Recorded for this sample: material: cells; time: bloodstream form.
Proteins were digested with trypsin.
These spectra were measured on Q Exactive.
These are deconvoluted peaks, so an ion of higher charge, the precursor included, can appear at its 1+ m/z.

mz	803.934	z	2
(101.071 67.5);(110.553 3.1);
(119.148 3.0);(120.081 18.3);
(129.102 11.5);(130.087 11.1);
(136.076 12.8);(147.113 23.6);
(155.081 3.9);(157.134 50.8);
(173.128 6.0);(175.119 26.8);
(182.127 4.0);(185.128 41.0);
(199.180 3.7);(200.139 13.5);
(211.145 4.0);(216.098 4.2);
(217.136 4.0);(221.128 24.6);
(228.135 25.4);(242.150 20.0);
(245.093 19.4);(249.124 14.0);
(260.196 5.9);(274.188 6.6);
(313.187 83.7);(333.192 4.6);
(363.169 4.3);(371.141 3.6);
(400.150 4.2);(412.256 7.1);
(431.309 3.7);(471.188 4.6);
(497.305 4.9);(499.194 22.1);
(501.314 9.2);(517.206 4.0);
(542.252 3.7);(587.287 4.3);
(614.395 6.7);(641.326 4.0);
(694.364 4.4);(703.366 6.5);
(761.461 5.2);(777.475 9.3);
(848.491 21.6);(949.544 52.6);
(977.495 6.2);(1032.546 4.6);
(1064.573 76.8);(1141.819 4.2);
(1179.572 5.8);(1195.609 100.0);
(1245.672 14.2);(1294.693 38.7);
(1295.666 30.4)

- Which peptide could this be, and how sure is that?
  * ALQVMDTSFLNIVR	secure, 99%

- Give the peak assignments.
  101.07	Imm-Q
120.08	Imm-F
157.13	a2
175.12	y1
185.13	b2
200.14	int(QV-CO)
228.14	int(QV)
242.15	int(LQ)
274.19	y2
313.19	b3
412.26	b4
501.31	y4
614.40	y5
703.37	y12-NH3 2+
761.46	y6
848.49	y7
949.54	y8
1064.57	y9
1195.61	y10
1294.69	y11

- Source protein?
  Expression site-associated gene 11 (ESAG11) protein, putative (TB927.1.4900, Q4GY90), residues 119 to 132; the same sequence is also encoded elsewhere (other genes: 1).

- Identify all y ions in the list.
  y1, y2, y4, y5, y6, y7, y8, y9, y10 and y11.

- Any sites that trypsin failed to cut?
  No missed sites.

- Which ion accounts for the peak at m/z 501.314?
  m/z 501.314, ion y4, the last 4 residues (NIVR), charge 1+.